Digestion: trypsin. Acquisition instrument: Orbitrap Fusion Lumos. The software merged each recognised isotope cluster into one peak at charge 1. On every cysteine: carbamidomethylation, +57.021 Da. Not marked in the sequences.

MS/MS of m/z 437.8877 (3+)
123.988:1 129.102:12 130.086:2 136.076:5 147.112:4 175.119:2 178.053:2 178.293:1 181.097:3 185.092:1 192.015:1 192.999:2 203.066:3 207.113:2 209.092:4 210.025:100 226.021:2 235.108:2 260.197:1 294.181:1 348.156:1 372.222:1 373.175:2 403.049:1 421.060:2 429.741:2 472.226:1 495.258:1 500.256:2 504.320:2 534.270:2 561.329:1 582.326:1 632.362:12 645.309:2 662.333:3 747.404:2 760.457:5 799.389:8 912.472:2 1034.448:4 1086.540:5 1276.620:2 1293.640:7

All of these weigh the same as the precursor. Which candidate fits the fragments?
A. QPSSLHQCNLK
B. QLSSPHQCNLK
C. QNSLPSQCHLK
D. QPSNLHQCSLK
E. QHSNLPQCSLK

Option A. Matched b and y ions: 8 for A, 5 for B, 2 for C, 4 for D and 2 for E.

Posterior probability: 99%
Peak assignments:
- 129.10: y1-H2O
- 130.09: y1-NH3
- 147.11: y1
- 209.09: b2-NH3
- 260.20: y2
- 495.26: b5-H2O
- 500.26: y8++
- 534.27: y4
- 645.31: y5-NH3
- 662.33: y5
- 799.39: y6
- 912.47: y7
- 1034.45: b9-H2O
- 1086.54: y9